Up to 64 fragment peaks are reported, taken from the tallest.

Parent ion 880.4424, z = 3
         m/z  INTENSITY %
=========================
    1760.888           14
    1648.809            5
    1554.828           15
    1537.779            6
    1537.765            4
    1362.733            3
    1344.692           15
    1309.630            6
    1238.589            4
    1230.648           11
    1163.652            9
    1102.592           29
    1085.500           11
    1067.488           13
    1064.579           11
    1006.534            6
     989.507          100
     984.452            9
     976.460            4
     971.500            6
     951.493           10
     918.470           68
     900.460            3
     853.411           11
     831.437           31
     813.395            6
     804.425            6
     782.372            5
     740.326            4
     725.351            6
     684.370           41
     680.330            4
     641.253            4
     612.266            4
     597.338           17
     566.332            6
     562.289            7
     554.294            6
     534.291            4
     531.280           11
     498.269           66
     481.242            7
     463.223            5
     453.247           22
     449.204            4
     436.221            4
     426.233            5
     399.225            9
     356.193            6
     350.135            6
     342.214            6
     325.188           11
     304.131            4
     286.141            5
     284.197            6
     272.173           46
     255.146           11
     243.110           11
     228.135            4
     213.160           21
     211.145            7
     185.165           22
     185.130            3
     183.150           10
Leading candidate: IVADYYGAMTPINQLASFSVPEPR
Certainty: 0.99
Modified residues: none | Molecular formula: C120H183N29O36S | Monoisotopic mass: 2638.3101 Da | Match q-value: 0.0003 | Observed mass: 2638.305 Da | Order taken from the database: I1-V2, P11-I12, P21-E22, P23-R24
Interpreted peaks:
ion	m/z
internal PI-28	183.150
internal LA	185.130
a2	185.165
internal PI	211.145
b2	213.160
internal IN	228.135
internal NQ	243.110
y2-17	255.146
y2	272.173
b3	284.197
internal VAD	286.141
internal AMT	304.131
internal PIN	325.188
internal ADY	350.135
internal INQ	356.193
b4	399.225
internal TPIN	426.233
internal VADY	449.204
internal PINQ	453.247
y4-17	481.242
y4	498.269
a5	534.291
b5	562.289
internal PINQL	566.332
y5	597.338
y6	684.370
b6	725.351
b7	782.372
y7	831.437
b8	853.411
y8-18	900.460
y8	918.470
y9-18	971.500
b9	984.452
y9	989.507
b10-18	1067.488
b10	1085.500
y10	1102.592
y11	1230.648
y12	1344.692
y14	1554.828

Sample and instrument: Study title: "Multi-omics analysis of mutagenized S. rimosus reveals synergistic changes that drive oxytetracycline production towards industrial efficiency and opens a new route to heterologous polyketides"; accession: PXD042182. The sample material stems from Streptomyces rimosus subsp. rimosus. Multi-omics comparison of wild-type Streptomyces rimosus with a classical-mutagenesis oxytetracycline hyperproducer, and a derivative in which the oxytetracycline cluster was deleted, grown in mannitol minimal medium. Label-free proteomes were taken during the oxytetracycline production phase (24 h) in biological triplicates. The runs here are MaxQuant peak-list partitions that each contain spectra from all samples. Experimental condition: material: cells. Digestion was done with trypsin. Measured on Q Exactive HF. Note that fragments of known charge are reported as if singly charged.